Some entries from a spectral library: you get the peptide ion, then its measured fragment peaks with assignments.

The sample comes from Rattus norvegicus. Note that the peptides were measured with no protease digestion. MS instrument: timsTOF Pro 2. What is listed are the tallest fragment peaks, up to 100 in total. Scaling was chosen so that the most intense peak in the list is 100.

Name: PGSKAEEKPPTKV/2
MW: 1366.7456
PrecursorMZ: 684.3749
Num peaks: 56
356.148 1
441.238 2 b5
444.276 1 y4
508.281 2
541.323 6 y5
562.286 1
563.820 2 y10²⁺
599.322 2
607.339 4 y11²⁺
627.270 1
643.281 2
656.353 1
660.317 1
663.336 2
669.422 2 y6
681.361 2
699.321 3 b7
700.612 1
714.777 1
726.312 1
727.008 1
735.477 1
750.440 1
752.932 1
753.239 1
771.401 1
784.368 1
819.994 1
827.419 2 b8
882.885 1
896.808 1
897.201 1
917.290 1
923.067 1
927.506 2 y8
972.458 1
986.446 1
991.447 1
998.542 3 y9
1078.638 1
1105.682 1
1193.641 1
1222.692 2
1250.670 8 b12
1269.687 5
1331.679 4
1350.726 5
1367.736 100 precursor
1515.624 1
1529.478 2
1536.807 1
1642.782 2
1862.825 1
2083.929 1
2317.007 1
2503.123 1
Estimated confidence: secure, 99%

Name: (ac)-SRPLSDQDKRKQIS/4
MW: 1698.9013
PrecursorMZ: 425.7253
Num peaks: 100
269.748 3
278.176 4
286.148 22 b2
295.135 5
302.144 3
304.144 4
311.183 3
312.844 3
339.234 7
350.201 4
354.664 4
355.204 6 a3
365.205 6
379.211 10
383.205 11 b3
391.201 12
395.232 5
399.206 6
411.187 6
431.232 8
434.224 8
453.238 19
468.287 14 a4
475.272 18 y4
485.237 10
496.278 28 b4
498.293 8
527.326 6
532.224 4
533.240 11
536.797 6
541.289 15
545.261 7
549.789 9
550.291 14 y9-H2O²⁺
556.196 6
564.293 6
565.300 17 b5-H2O
586.289 8
592.875 5
593.822 8
594.298 13 y10-NH3²⁺
609.249 8
631.381 8 y5
633.332 10
639.357 9
656.367 10
659.702 4
659.844 10
664.340 9
668.347 8 b11-H2O²⁺
680.310 3 b6-H2O
684.330 15
698.340 8 b6
702.379 3
708.304 5
711.388 3
717.387 3
727.896 3
729.478 3
747.380 3
749.374 5
759.469 9 y6
766.365 4
769.462 6
771.417 6
792.449 3
797.430 5
819.353 5
827.468 5
831.458 3
841.342 3
841.436 13
851.439 22
857.471 7 y7-NH3
859.460 4
866.516 5
870.492 3
874.506 26 y7
879.428 13
879.480 3
897.533 13
899.472 4
941.419 4 b8
943.377 3
958.522 4
960.569 3
967.537 14
970.454 3
985.536 32 y8-NH3
986.496 13
1002.554 33 y8
1065.636 6
1117.580 35 y9
1150.549 3
1204.608 100 y10
1208.648 21
1348.553 7
1637.803 13
1876.295 13
Estimated confidence: secure, 99%

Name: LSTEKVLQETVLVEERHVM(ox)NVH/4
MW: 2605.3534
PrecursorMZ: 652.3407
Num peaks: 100
254.114 6
290.083 5
359.196 11
366.170 5
372.182 6
403.211 6
405.245 5
413.190 5 b4-H2O
421.638 6
422.533 5 y10³⁺
440.131 5
440.243 5
442.198 10
454.724 5 y7²⁺
458.253 6 int(TEKV)
465.264 7
472.254 5
482.776 9
483.904 5
491.762 5
499.782 7
514.270 6
517.173 5
520.278 5
529.299 8
532.265 6
538.780 6
539.362 6
544.699 8
548.259 5
553.303 9
557.597 7
562.215 11
565.811 14
573.180 7
606.334 16 b11-NH3²⁺
612.291 13
624.762 10
635.310 9
646.001 20
649.823 10
677.344 9
694.059 10
699.400 13
701.173 8
731.523 9
734.398 12
737.995 8
738.714 9
747.751 15
749.880 8
752.346 28 y6
755.395 8
765.124 8
771.458 13 b7
786.420 12
808.704 10
820.409 29
823.420 10
828.447 6
844.380 5
845.940 6
854.914 7
857.442 5
861.095 5
863.461 5
882.459 7 b8-NH3
896.399 9
899.509 13 b8
938.689 6
972.678 6
974.995 21 y16²⁺
1007.542 5
1024.526 5 y17²⁺
1026.568 6
1028.535 12 b9
1032.701 8
1074.125 5
1099.577 6
1111.580 12 b10-H2O
1117.538 7
1164.668 5
1166.532 24 y9
1167.550 8 y9 13C
1169.600 8
1197.633 6
1265.596 56 y10
1283.413 6
1314.685 13 y11-CH4SO
1378.666 59 y11
1478.749 19
1578.786 31 y13
1835.869 20 y15
1879.881 9
1956.052 64
2320.143 13
2407.251 40
2428.259 27
2493.248 100 y21
2845.418 19
Estimated confidence: secure, 99%

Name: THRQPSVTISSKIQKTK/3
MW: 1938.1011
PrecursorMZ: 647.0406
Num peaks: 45
394.707 1 b7-H2O²⁺
460.278 2 y8²⁺
504.303 1 y4
523.266 2 b4
617.391 3 y5
632.354 1
672.397 1
689.331 3 b6-H2O
707.353 4 b6
727.431 1
729.452 1
745.486 2 y6
773.446 1
778.425 4 a7
782.429 2 b14²⁺
806.422 7 b7
832.521 5 y7
863.434 1
889.453 8 b8-H2O
901.482 1
906.008 2
907.472 11 b8
919.550 9 y8
973.530 1
992.556 2 a9
1002.566 2
1018.514 1
1020.556 4 b9
1032.627 5 y9
1087.599 1
1089.544 2
1107.579 2 b10
1115.680 1 y10-H2O
1133.678 6 y10
1157.560 1
1286.697 1
1322.715 2 b12
1435.776 2 b13
1691.951 4 b15
1700.972 1 y15
1792.994 3 b16
1904.054 1
1921.080 14
1936.023 4
1939.090 100 precursor
Estimated confidence: secure, 99%